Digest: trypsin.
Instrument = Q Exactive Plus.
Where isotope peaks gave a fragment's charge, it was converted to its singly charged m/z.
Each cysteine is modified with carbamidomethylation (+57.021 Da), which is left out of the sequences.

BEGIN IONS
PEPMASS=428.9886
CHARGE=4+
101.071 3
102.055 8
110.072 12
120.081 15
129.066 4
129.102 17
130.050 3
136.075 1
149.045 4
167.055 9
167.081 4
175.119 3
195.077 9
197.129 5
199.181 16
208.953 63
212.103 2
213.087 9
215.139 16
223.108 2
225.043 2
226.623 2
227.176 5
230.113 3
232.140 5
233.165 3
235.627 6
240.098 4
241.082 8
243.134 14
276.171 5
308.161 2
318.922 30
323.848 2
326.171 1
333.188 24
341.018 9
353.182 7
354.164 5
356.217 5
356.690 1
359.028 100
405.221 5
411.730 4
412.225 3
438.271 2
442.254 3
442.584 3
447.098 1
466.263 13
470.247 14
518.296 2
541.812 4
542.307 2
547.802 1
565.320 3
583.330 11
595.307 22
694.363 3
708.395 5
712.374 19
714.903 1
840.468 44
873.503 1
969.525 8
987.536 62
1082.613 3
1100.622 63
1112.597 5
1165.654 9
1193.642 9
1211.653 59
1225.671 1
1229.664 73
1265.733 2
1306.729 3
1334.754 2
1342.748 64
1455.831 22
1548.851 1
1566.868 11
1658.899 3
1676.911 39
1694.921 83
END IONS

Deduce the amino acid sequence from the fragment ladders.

The precursor ion at m/z 428.9886 carries charge 4+, so its neutral mass is 1711.925 Da.

y series, read from the C-terminus, beginning at water plus a proton (19.018):
y1 175.119: +156.101 = R
y2 232.140: +57.021 = G
y3 333.188: +101.048 = T
y4 470.247: +137.059 = H
y5 583.330: +113.083 = L/I
y6 712.374: +129.044 = E
y7 840.468: +128.094 = K
y8 987.536: +147.068 = F
y9 1100.622: +113.086 = L/I
y10 1229.664: +129.042 = E
y11 1342.748: +113.084 = L/I
y12 1455.831: +113.083 = L/I
Beyond the last y ion, up to the whole peptide (MH+): 257.10 = a gap that could be A + W, or C(+57.02) + P, or E + Q

That gives [gap 257.10]LLELFKELHTGR; these steps do not settle the rest. Mass does not tell L from I, so L stands for either.

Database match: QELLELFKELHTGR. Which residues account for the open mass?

257.10: QE, 257.101 by calculation
Peptide mass: 1711.926 Da (calculated).

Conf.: almost certain, 99%
Fragment annotation:
101.071  a1
102.055  E immonium
110.072  H immonium
120.081  F immonium
175.119  y1
199.181  internal LL-CO
215.139  internal EL-CO
226.623  y4-H2O++
227.176  internal LL
230.113  a2
232.140  y2
235.627  y4++
240.098  b2-H2O
241.082  b2-NH3
243.134  internal EL
276.171  internal FK
333.188  y3
353.182  b3-H2O
354.164  b3-NH3
356.217  internal ELL
356.690  y6++
411.730  y7-H2O++
412.225  y7-NH3++
466.263  b4-H2O
470.247  y4
518.296  internal ELFK
541.812  y9-H2O++
542.307  y9-NH3++
565.320  y5-H2O
583.330  y5
595.307  b5-H2O
694.363  y6-H2O
708.395  b6-H2O
712.374  y6
840.468  y7
969.525  y8-H2O
987.536  y8
1082.613  y9-H2O
1100.622  y9
1112.597  b9-H2O
1211.653  y10-H2O
1229.664  y10
1342.748  y11
1455.831  y12
1566.868  y13-H2O